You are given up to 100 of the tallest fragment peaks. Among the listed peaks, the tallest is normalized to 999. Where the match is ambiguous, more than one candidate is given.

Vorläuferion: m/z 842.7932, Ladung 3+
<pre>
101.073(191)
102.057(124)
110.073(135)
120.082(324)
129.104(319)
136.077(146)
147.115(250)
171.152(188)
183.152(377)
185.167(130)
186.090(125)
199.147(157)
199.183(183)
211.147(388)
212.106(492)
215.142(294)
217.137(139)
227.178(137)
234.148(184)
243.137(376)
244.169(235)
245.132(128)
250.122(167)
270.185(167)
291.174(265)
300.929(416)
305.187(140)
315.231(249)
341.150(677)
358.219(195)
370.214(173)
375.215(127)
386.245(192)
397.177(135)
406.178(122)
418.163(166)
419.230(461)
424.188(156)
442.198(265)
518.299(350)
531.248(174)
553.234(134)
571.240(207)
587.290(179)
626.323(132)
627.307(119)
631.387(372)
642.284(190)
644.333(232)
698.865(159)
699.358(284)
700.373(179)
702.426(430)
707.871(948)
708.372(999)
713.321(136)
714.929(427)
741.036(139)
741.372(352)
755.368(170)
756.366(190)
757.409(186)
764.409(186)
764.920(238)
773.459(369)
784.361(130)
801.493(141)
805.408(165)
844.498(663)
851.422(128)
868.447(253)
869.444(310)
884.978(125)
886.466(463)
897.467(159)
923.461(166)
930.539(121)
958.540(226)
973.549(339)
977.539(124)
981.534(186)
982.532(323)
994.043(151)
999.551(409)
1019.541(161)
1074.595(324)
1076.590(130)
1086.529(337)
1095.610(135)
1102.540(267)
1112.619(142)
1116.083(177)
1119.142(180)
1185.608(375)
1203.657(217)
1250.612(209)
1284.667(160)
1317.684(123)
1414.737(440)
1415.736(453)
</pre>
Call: ELISNTDLIIPNETEAAALVNASK
Match confidence: near certain, 99%
Mods: none
Theoretical neutral mass: 2525.3225 Da
Error: +14.0 ppm
Intensity explained: 49%
Cleavages seen: 16 of 23
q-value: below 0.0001
Protein: Ribokinase (rbsK, A0A9Q3SY32)
Location: 173-196
Organism: Leuconostoc gasicomitatum
Neutral mass: 2525.358 Da
Residues the ladder does not order: E1-L2, I3-L8, N12-E13
Fragment annotation: y1 147.115 | y2 234.148 | y3 305.187 | y4 419.230 | y5 518.299 | y6 631.387 | y7 702.426 | y8 773.459 | y9 844.498 | y10 973.549 | y11 1074.595 | y13 1317.684 | y14 1414.737 | y14++ 707.871 | y15++ 764.409 | b2 243.137 | b8 886.466 | b9 999.551 | y1-H2O 129.104 | y14-H2O++ 698.865 | y14-NH3++ 699.358 | b7-H2O 755.368 | b8-H2O 868.447 | b8-NH3 869.444 | b9-H2O 981.534 | b9-NH3 982.532 | b10-NH3 1095.610 | a1 102.057 | a2 215.142 | internal PNE 341.150 | internal SNTD 418.163 | internal PNET 442.198 | internal PNETE 571.240 | internal PNETEA 642.284 | y14++ iso1 708.372 | y14 iso1 1415.736

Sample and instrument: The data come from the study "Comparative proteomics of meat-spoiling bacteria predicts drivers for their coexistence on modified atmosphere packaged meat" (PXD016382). Conditions of this sample: material: bacterial cells; medium: meat simulation medium; time: exponential growth phase. The proteins had been digested by trypsin. Spectra were acquired by HCD fragmentation; the instrument was Q Exactive HF-X.